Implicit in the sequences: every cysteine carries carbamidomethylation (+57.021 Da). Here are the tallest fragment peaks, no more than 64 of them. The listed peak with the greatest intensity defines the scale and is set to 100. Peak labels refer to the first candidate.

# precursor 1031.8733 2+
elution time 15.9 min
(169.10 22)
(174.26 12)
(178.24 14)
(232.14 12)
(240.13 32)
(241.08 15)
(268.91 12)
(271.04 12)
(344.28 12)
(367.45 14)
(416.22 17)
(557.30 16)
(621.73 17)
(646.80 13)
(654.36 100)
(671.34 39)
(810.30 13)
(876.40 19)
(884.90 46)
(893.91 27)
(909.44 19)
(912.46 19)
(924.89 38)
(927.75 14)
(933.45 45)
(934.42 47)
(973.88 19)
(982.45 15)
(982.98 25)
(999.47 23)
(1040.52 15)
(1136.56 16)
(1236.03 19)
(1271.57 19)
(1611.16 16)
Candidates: unidentified
Neutral mass: 2061.732 Da

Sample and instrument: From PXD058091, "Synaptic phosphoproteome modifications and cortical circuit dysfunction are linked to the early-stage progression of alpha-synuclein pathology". The sample comes from Mus musculus. The proteins were cleaved with trypsin. The measurements used Orbitrap Fusion Lumos as the mass spectrometer and HCD for fragmentation.